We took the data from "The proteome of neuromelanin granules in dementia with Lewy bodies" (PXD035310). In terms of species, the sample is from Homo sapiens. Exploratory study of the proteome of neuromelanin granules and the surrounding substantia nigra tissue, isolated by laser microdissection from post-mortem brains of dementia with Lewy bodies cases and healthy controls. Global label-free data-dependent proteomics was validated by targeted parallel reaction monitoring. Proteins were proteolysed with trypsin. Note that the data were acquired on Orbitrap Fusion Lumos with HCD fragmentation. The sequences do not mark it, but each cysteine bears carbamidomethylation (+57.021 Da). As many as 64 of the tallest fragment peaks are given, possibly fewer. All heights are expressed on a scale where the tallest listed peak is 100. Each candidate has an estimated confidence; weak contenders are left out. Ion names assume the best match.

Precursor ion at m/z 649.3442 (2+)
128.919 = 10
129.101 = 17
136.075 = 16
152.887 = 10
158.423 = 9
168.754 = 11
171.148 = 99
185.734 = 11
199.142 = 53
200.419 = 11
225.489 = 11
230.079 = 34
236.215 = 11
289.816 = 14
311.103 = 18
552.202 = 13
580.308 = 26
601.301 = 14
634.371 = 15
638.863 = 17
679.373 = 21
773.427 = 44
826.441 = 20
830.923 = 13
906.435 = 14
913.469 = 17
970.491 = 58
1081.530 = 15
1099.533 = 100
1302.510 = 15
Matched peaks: y5 at 580.308, y6 +V at 679.373, y7 +F at 826.441, y8 +S at 913.469, y9 +G at 970.491, y10 +E at 1099.533, b2 +VV at 199.142, y1-H2O at 129.101, y10-H2O at 1081.530, a2 at 171.148, imm(Y) at 136.075
Candidates: {"VVEGSFVYK[Formyl]GGK": 0.80, "VVEGSFVYKGGK[Formyl]": 0.10}
Same sequence; the site is what is uncertain.
Protein match: Rab GDP dissociation inhibitor alpha (GDI1, P31150)
Measured neutral mass: 1296.674 Da